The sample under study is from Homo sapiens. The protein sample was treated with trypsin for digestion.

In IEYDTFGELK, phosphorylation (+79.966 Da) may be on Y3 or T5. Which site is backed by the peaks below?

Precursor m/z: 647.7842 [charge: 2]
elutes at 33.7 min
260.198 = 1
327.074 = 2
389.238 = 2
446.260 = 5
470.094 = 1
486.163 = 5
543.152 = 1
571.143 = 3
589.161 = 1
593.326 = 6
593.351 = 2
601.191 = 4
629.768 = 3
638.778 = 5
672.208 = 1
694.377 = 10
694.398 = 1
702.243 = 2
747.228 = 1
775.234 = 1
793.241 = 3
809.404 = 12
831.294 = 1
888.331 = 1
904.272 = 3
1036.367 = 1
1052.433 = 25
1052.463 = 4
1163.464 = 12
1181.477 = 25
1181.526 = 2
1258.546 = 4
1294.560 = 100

Answer: Y3 (IEY[Phospho]DTFGELK). It is Y3, and not T5, that fits b3 at 486.163, y6 at 694.377 and y7 at 809.404.

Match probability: 0.99
Fragment matches: 1294.56 precursor, 1181.48 y9, 1052.43 y8, 1163.46 y9-H2O, 809.40 y7, 694.38 y6, 593.33 y5, 486.16 b3, 446.26 y4, 638.78 precursor-H2O++, 601.19 b4, 389.24 y3, 702.24 b5, 831.29 b6-H2O, 260.20 y2